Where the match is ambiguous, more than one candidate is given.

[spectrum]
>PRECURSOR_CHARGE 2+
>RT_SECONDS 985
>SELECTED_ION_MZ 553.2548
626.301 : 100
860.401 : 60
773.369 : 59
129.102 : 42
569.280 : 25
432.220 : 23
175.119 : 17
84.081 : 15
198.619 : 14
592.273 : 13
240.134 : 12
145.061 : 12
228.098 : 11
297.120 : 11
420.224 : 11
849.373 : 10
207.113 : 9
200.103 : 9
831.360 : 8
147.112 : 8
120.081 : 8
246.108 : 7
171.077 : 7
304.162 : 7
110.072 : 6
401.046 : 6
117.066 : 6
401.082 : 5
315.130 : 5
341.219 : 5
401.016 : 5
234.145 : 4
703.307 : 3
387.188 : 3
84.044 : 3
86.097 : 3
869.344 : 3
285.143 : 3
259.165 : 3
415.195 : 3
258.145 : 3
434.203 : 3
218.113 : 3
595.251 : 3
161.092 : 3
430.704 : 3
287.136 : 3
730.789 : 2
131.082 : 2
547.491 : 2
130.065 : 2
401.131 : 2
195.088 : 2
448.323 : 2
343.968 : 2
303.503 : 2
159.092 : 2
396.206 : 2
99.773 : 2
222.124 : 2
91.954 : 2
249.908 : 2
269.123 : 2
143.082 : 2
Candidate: SGTSFGHQER
Assignment confidence: almost certain
Not ruled out: none
Formula: C45H68N16O17 | Explained intensity: 59% | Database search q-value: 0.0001 | From protein: Afg3-like protein 2 (M41 family) (A0A3Q0KS05) | Location: 364-373
Peak labels: 626.30 is y(5), 860.40 is y(7), 773.37 is y(6), 569.28 is y(4), 432.22 is y(3), 175.12 is y(1), 145.06 is b(2), 228.10 is b(3)-H2O, 120.08 is imm F, 246.11 is b(3), 304.16 is y(2), 110.07 is imm H, 117.07 is a(2), 315.13 is b(4)-H2O, 387.19 is y(6)++, 84.04 is imm E-H2O, 415.20 is y(3)-NH3, 218.11 is a(3), 430.70 is y(7)++, 287.14 is y(2)-NH3, 195.09 is int(GH)

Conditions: Species of origin: Schistosoma mansoni. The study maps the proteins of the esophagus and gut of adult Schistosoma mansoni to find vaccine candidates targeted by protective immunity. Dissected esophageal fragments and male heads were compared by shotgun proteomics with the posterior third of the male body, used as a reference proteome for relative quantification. Recorded for this sample: material: esophageal fragment; time: adult, 45 days after mouse infection. The digesting enzyme was trypsin.